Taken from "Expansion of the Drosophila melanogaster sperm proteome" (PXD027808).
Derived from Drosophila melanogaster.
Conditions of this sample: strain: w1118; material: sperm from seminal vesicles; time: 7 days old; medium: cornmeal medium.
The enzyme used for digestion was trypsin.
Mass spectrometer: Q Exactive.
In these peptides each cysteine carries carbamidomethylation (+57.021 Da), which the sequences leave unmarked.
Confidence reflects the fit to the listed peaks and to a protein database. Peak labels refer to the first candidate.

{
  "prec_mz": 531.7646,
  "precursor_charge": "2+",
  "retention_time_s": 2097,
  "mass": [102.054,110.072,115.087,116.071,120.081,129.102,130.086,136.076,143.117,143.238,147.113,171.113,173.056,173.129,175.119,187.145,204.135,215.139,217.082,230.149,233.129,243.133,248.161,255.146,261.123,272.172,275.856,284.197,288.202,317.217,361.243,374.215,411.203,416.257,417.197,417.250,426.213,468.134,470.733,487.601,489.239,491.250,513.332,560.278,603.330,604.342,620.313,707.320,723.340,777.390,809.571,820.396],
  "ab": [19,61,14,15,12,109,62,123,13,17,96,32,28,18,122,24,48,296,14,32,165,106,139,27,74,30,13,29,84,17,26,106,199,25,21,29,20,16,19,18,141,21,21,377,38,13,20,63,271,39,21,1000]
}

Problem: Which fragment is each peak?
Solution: y1 +R (175.119); y3 +QA (374.215); y4 +D (489.239); y5 +A (560.278); y6 +Y (723.340); y7 +P (820.396); b2 +IE (243.133); a2 (215.139); int. PY-CO (233.129); int. PY (261.123); immonium E (102.054); immonium Y (136.076)

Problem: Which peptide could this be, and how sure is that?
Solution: IEPYADQAR
Estimated confidence: secure, 99%